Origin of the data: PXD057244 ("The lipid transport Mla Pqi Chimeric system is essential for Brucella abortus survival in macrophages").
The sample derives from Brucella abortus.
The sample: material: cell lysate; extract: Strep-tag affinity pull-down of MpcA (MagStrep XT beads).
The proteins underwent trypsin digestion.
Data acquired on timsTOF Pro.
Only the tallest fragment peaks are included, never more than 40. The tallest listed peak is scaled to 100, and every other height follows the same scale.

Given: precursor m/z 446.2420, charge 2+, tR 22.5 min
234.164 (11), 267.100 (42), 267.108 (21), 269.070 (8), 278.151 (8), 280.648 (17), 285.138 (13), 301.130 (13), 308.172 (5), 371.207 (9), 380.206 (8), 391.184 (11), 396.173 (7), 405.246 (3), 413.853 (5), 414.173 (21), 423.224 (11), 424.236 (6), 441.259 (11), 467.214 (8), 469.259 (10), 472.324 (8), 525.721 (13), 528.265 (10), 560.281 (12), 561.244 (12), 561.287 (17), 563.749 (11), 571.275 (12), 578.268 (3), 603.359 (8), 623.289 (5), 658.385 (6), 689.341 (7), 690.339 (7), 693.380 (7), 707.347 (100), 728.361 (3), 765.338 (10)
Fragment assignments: {"y4^2+": 280.65, "internal-FHE": 414.17, "y3": 423.22, "a4": 441.26, "b4": 469.26, "y4": 560.28, "internal-FHEF": 561.24, "y5-H2O": 689.34, "y5": 707.35}
Call: AIFHEFK
Match probability: 0.90
Close rivals: -
Calculated monoisotopic mass: 890.4650 Da
Share of listed intensity explained: 40%
Species: Brucella abortus